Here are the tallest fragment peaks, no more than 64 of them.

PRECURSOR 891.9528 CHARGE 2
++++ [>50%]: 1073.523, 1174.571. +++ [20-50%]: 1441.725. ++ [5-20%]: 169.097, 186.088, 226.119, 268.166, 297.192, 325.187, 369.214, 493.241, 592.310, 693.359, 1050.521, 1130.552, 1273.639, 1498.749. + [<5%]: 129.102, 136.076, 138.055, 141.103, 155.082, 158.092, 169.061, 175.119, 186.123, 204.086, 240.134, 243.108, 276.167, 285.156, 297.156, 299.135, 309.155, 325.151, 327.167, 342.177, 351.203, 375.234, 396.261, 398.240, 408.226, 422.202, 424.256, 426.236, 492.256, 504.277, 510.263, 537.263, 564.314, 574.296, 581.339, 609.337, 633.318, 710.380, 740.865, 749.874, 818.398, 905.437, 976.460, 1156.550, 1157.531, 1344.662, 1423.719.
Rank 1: ANVGPAVTPASNAEEVTR (prob. 98%)
Mods: none
Formula: C74H123N23O28
Backbone bonds with an ion: 15 of 17
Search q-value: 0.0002
Measured neutral mass: 1781.891 Da
Stretches of unproven order: A1-N2, N12-A13
Fragment annotation: int. PA-CO 141.103, int. GP 155.082, a2 158.092, b2-NH3 169.061, int. PA 169.097, y1 175.119, b2 186.088, int. GPA 226.119, int. PAV 268.166, y2 276.167, b3 285.156, b4-NH3 325.151, int. VGPA 325.187, b4 342.177, int. PAVT 369.214, y3 375.234, b5-NH3 422.202, b6-H2O 492.256, b6-NH3 493.241, y4 504.277, b6 510.263, y10^2 537.263, a7 581.339, b7-NH3 592.310, b7 609.337, y5 633.318, b8-NH3 693.359, b8 710.380, y15-H2O^2 740.865, y15^2 749.874, y7 818.398, y8 905.437, y9 976.460, y10 1073.523, y11-H2O 1156.550, y11-NH3 1157.531, y11 1174.571, y12 1273.639, y13 1344.662, y14-H2O 1423.719, y14 1441.725, y15 1498.749

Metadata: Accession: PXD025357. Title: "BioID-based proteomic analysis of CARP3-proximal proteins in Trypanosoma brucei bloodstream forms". The sample was obtained from Trypanosoma brucei. Sample details: material: cells; time: bloodstream form. The enzyme used for digestion was trypsin. The mass spectrometer used for acquisition was Q Exactive. The peak lists were processed by MaxQuant, which moves fragments of known charge to their 1+ m/z.